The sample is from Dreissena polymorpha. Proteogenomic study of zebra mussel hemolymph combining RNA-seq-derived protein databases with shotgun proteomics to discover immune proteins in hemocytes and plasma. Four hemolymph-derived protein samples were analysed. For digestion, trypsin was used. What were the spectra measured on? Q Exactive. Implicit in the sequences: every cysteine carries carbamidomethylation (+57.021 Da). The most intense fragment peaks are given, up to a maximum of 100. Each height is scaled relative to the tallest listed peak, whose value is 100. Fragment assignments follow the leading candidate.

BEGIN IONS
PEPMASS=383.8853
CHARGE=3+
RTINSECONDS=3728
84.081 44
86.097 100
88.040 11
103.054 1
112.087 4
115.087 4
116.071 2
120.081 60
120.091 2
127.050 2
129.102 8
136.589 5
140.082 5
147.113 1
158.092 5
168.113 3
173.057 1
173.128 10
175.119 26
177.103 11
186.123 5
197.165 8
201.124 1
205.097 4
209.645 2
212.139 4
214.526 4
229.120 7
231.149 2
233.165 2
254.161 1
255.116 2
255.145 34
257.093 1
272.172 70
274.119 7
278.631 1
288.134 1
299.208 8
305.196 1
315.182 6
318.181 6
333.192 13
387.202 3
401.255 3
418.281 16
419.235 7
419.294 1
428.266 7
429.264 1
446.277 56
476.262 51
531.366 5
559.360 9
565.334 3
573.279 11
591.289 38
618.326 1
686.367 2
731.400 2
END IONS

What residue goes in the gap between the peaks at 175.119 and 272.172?
They sit 97.053 apart, and that matches proline (P) (residue mass 97.053).

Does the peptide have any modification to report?
No, there is none to report.

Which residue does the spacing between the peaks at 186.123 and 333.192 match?
It works out to 147.069, which fits phenylalanine (F) (residue mass 147.068).

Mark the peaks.
175.12 y_1, 272.17 y_2, 136.59 y_2(2+), 476.26 y_4, 591.29 y_5, 186.12 b_2, 333.19 b_3, 446.28 b_4, 559.36 b_5, 158.09 y_1-NH3, 254.16 y_2-H2O, 255.15 y_2-NH3, 573.28 y_5-H2O, 686.37 y_6-H2O, 168.11 b_2-H2O, 315.18 b_3-H2O, 428.27 b_4-H2O, 305.20 a_3, 418.28 a_4, 531.37 a_5, 173.06 DG internal, 177.10 GF-CO internal, 201.12 LD-CO internal, 205.10 GF internal, 229.12 LD internal, 318.18 GFL internal, 84.08 imm K-NH3, 86.10 imm L/I, 88.04 imm D, 112.09 imm R-NH3, 120.08 imm F

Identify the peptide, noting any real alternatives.
KGFLLDGFPR
Confidence in the match: confident, 99%